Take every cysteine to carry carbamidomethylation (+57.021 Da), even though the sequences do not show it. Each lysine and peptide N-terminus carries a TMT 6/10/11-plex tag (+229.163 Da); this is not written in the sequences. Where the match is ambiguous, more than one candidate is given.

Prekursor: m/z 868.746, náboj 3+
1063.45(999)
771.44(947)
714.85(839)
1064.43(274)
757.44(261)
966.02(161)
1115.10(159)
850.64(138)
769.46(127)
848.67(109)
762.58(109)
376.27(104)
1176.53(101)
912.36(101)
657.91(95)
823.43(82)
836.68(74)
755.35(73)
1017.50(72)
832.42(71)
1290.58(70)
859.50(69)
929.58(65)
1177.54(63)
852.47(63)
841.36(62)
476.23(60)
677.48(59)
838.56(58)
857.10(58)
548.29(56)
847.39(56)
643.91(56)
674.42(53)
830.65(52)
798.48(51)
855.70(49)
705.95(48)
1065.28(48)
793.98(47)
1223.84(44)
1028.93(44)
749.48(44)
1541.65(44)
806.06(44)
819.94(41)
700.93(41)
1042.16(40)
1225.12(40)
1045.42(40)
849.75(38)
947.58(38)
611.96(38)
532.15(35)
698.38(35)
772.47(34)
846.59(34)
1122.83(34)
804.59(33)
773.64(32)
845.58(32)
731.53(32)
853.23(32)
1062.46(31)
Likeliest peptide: MDVVGTGQCHNIPCEEGDK (0.99)
Modifications: only the fixed ones; Bond coverage: 10 of 18; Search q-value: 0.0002; Protein: Gamma-interferon-inducible protein 16 (IFI16, Q16666); Order taken from the database: M1-D2, G5-T6, G7-Q8, C9-H10, C14-E16, G17-D18
Peak labels: 1063.45 = y(7); 771.44 = b(12)++; 1064.43 = y(7) 13C; 966.02 = y(15)++; 1115.10 = b(18)++; 762.58 = b(12)-H2O++; 376.27 = y(1); 1176.53 = y(8); 657.91 = b(10)++; 1017.50 = b(8); 832.42 = b(6); 1290.58 = y(9); 476.23 = b(2); 548.29 = y(3); 674.42 = b(4); 1028.93 = b(16)++; 1541.65 = b(12); 819.94 = b(13)++; 1045.42 = y(7)-H2O

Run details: The sample comes from Homo sapiens. Recorded for this sample: fraction: 17. Proteins were cut into peptides with trypsin. Fragmentation by CID; spectra measured on Orbitrap Fusion Lumos. Fragment m/z values are accurate only to about 0.5.